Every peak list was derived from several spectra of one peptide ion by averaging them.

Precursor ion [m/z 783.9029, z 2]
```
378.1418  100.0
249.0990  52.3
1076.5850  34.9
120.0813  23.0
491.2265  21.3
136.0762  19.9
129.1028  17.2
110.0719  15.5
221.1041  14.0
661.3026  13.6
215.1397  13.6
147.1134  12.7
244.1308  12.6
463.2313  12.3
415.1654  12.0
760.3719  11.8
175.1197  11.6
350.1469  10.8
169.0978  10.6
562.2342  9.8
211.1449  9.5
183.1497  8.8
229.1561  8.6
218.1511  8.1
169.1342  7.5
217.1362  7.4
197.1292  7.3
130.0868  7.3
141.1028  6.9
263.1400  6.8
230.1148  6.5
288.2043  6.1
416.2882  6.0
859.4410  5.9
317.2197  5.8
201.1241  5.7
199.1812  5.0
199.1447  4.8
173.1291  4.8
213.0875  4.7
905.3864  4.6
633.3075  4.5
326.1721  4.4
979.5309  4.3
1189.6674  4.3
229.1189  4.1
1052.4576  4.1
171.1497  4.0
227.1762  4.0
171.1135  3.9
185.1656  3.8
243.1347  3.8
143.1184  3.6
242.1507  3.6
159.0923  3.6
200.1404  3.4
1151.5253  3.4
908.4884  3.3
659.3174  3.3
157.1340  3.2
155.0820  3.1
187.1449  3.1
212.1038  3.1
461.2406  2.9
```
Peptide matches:
1. Q[-17.0265]HELPAMDFVVVAK [very strong]
Theoretical neutral mass: 1565.7912 Da | Intensity explained: 74% | Backbone bonds with an ion: 11 of 13 | From protein: Ribonuclease P protein component (rnpA, P0A7Y8) | Protein positions: 77-90
Ion assignments: imm(H) (110.0719), imm(F) (120.0813), y1-H2O (129.1028), y1-NH3 (130.0868), int PA-CO (141.1028), int VA-CO (143.1184), y1 (147.1134), int PA (169.0978), int VA (171.1135), int VV-CO (171.1497), int LP-CO (183.1497), int VV (199.1447), y2-H2O (200.1404), y2-NH3 (201.1241), int LP (211.1449), int EL-CO (215.1397), y2 (218.1511), a2 (221.1041), int EL (243.1347), b2 (249.0990), y3 (317.2197), a3 (350.1469), b3 (378.1418), int PAMD (415.1654), y4 (416.2882), int DFVV (461.2406), a4 (463.2313), b4 (491.2265), int PAMDF (562.2342), b6 (659.3174), int PAMDFV (661.3026), b8 (905.3864), y8 (908.4884), y9 (979.5309), b9 (1052.4576), y10 (1076.5850), b10 (1151.5253), y11 (1189.6674)

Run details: Sample species: Escherichia coli. Fragmentation | HCD.